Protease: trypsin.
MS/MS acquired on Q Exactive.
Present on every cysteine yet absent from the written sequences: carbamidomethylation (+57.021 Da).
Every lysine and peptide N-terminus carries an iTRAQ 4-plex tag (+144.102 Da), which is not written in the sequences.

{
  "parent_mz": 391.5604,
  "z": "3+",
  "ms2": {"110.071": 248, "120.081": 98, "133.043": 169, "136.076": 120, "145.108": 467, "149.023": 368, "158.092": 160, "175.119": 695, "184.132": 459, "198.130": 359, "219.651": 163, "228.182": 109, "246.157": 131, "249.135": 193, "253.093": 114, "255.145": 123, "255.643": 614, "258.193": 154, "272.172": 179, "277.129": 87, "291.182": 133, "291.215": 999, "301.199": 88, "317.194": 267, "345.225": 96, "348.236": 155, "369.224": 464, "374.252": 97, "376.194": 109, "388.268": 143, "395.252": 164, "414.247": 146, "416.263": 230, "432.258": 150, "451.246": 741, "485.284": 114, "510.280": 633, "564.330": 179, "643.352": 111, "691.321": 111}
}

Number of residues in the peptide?
It has 7 residues.

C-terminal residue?
Lysine (K).

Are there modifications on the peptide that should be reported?
No, none to report.

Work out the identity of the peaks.
y1 +K at 291.215 | y2 +C at 451.246 | y3 +L at 564.330 | b1 +I at 258.193 | b2 +H at 395.252 | b2 2+ at 198.130 | b3 +D at 510.280 | b3 2+ at 255.643 | int(HD) at 253.093 | Imm-H at 110.071 | Imm-C(cam) at 133.043 | whole tag at 145.108

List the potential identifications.
IHDVLCK
Conf.: 0.98